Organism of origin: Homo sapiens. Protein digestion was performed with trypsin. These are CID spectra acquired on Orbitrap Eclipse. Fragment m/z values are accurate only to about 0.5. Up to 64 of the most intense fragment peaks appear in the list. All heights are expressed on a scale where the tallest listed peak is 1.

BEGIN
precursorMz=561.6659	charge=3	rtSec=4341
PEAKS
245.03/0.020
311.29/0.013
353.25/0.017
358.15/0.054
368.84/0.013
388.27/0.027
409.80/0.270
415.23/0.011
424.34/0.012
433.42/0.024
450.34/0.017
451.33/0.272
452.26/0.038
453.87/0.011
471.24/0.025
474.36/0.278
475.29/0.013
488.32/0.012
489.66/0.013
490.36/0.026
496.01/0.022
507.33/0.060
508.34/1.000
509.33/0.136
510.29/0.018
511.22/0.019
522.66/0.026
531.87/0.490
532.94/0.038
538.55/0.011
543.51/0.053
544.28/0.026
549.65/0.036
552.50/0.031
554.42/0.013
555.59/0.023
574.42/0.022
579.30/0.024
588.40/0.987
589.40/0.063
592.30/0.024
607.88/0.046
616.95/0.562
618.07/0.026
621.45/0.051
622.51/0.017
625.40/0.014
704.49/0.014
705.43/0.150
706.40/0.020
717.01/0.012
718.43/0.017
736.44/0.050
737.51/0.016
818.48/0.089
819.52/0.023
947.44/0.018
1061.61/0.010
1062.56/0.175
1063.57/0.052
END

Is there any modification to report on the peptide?
Yes, as follows: a TMTpro tag on the N-terminus and a TMTpro tag on K10.

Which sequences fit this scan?
(+304.21)-DTALLEDLGK(+304.21), confident

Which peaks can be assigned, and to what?
508.34 is y2, 588.40 is b8^2, 616.95 is b9^2, 531.87 is b7^2, 474.36 is b6^2, 451.33 is y1, 409.80 is b5^2, 1062.56 is b7, 705.43 is b4, 509.33 is y2 isotope, 818.48 is b5, 1063.57 is b7 isotope, 621.45 is y3, 736.44 is y4, 607.88 is b9-H2O^2, 452.26 is y1 isotope, 579.30 is b8-H2O^2, 592.30 is b3, 819.52 is b5 isotope, 706.40 is b4 isotope, 622.51 is y3 isotope, 737.51 is y4 isotope

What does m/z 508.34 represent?
Ion y2 is the peak at m/z 508.34: the last 2 residues (GK), charge 1+.

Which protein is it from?
Methyltransferase-like 26 (METTL26, Q96S19), residues 171 to 180.